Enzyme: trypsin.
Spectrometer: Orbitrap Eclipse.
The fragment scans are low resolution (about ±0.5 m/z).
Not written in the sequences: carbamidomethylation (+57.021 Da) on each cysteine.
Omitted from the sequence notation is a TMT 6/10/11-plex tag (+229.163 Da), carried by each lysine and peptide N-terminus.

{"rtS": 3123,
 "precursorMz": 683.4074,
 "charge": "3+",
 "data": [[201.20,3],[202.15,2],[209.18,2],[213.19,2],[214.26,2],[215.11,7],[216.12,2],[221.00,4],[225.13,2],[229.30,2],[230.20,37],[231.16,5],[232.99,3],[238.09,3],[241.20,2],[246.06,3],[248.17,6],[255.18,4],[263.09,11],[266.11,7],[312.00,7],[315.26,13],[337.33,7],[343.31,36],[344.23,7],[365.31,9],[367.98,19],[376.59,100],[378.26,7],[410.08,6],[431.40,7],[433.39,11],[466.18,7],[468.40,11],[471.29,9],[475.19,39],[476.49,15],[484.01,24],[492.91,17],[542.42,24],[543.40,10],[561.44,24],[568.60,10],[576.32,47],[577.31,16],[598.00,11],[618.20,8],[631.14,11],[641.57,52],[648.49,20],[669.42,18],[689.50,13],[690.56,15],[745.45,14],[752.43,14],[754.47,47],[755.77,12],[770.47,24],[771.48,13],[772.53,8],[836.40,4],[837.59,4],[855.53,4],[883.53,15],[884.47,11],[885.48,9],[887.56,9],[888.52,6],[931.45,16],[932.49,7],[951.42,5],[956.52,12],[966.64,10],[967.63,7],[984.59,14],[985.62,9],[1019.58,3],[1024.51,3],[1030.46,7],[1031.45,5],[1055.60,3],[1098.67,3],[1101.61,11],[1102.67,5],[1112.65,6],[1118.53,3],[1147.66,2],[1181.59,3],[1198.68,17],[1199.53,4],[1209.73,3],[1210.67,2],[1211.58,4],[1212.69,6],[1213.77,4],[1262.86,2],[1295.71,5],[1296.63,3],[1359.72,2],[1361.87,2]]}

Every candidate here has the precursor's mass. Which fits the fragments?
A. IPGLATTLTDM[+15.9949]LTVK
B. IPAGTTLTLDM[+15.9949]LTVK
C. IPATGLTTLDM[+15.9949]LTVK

Choice B (IPAGTTLTLDM[+15.9949]LTVK). The counts of b and y ions that match are 12 for A, 17 for B and 15 for C.

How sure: 99%
Labelled peaks:
576.32,y_3
475.19,y_2
343.31,b_1
484.01,b_8-H2O²⁺
770.47,b_6
669.42,b_5
492.91,b_8²⁺
577.31,y_3 iso1
476.49,y_6²⁺
883.53,b_7
690.56,y_10²⁺
752.43,b_6-H2O
984.59,b_8
689.50,y_4
315.26,a_1
771.48,b_6 iso1
433.39,b_7-H2O²⁺
598.00,b_10-H2O²⁺
985.62,b_8 iso1
1212.69,b_10
1213.77,b_10 iso1
1359.72,b_11